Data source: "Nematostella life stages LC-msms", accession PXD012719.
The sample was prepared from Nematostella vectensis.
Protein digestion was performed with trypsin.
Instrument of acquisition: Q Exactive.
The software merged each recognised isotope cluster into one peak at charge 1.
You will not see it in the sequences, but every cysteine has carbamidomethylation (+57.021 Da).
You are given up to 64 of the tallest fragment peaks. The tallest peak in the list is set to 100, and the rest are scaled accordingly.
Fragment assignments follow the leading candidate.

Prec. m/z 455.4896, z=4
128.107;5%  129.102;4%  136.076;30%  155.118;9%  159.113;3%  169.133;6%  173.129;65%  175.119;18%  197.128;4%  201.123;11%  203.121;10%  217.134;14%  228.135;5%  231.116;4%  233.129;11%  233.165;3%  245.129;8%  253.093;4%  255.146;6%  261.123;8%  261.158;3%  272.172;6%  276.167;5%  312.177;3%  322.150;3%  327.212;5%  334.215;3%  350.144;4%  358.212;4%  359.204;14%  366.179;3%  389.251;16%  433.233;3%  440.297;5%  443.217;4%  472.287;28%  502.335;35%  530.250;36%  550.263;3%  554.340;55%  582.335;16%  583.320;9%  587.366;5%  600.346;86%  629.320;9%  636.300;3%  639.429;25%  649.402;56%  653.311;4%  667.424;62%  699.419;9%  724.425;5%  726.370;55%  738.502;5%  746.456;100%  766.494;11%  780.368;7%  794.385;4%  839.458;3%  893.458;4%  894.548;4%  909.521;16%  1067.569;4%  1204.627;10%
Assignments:
- 175.119: y1+ +R
- 312.177: y2+ +H
- 443.217: y3+ +M
- 530.250: y4+ +S
- 629.320: y5+ +V
- 726.370: y6+ +P
- 839.458: y7+ +L
- 1067.569: y9+ +DL
- 1204.627: y10+ +H
- 201.123: b2+ +SI
- 173.129: a2+
- 322.150: int SPH
- 350.144: int PHD
- 366.179: int HDL
Peptide matches:
1. SIVMSPHDLLPVSMHR, 99%
Mods: none | Elemental formula: C79H131N23O22S2 | Calculated mass: 1817.9280 Da | Mass error: +0.7 ppm | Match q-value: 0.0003 | From protein: Eukaryotic translation initiation factor 4E nuclear import factor 1 (NEMVEDRAFT_v1g248360, A7T0K1) | Location: 692-707 | Neutral mass: 1817.929 Da